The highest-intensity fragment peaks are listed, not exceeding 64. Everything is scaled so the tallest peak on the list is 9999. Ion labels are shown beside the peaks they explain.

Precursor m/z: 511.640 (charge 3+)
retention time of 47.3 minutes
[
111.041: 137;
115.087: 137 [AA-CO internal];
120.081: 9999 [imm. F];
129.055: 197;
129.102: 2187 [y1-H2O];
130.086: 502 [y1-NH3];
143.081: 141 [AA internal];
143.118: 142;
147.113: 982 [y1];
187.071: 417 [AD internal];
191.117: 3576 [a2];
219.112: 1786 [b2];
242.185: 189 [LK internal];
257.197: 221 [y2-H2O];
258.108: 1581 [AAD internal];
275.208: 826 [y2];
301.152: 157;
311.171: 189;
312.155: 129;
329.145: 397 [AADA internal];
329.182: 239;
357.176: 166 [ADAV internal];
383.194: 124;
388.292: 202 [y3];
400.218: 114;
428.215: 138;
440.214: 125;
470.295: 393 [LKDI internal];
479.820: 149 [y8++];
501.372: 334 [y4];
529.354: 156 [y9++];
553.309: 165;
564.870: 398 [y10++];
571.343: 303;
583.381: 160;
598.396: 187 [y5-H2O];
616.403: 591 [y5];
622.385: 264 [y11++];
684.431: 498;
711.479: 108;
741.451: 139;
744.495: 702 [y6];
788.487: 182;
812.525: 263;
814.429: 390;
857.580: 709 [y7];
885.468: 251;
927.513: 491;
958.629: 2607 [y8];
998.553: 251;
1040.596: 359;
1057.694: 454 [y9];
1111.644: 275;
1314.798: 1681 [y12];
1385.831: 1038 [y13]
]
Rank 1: FAADAVTLKDIIKK
Probability: 0.99
Close rivals: none
Modified residues: none
Chemical formula: C71H121N17O20
Bonds covered: 13 of 13
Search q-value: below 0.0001
Neutral mass: 1531.898 Da

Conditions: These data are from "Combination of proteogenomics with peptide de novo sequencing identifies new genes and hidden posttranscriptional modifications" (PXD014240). Sample origin: Sordaria macrospora. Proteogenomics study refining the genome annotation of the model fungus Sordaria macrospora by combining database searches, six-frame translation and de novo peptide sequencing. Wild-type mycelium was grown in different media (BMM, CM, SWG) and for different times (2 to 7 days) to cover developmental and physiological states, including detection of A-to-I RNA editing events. Proteolysis was carried out with trypsin.